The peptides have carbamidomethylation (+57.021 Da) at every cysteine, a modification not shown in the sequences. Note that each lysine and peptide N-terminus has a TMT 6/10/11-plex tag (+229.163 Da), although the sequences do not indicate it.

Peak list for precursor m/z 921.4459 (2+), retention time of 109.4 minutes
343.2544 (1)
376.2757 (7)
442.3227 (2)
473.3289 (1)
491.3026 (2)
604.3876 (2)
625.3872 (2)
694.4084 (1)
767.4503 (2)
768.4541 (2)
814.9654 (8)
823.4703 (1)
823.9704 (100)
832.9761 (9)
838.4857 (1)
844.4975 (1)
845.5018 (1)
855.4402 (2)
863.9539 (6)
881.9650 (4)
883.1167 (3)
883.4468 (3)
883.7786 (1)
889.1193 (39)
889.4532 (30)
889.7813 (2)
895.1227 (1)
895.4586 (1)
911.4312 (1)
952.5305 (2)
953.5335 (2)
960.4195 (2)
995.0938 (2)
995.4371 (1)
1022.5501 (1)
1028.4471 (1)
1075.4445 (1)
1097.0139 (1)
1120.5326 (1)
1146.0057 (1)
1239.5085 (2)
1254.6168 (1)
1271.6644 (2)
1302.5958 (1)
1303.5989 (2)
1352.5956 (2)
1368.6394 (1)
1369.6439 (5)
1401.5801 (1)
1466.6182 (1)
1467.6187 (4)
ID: LVNS[+79.9663]S[+79.9663]NAYIDK [strong]
PTMs: phosphorylation on S4 and phosphorylation on S5 | Mass error: -0.4 ppm | Share of listed intensity explained: 10% | Cleavages seen: 8 of 10 | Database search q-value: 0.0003 | Taxon: Plasmodium falciparum | Stretches of unproven order: N3-S5
Peak assignments: b1 343.2544, y1 376.2757, b2 442.3227, y2 491.3026, y3 604.3876, b4-H3PO4 625.3872, y4 767.4503, y5 838.4857, y6 952.5305, b7 1075.4445, y9-H3PO4 1302.5958, b10-H3PO4 1368.6394, b10 1466.6182

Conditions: This sample is of Plasmodium falciparum 3D7 origin. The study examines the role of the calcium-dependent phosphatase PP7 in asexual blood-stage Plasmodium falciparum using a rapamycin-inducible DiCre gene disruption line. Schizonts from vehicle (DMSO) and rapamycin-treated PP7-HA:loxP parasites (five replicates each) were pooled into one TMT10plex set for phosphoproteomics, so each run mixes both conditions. Conditions of this sample: strain: 3D7 DiCre PP7-HA:loxP; material: schizonts (saponin-lysed parasite pellet); medium: RPMI 1640 with Albumax II in human erythrocytes; extract: SMOAC phosphopeptide enrichment, basic reversed-phase fractionation; tmt channels: vehicle (DMSO) vs rapamycin-induced PP7 disruption, 5 each; fraction: fraction 4. Enzymatic digestion was performed using trypsin. Recorded with CID fragmentation (instrument: Orbitrap Eclipse).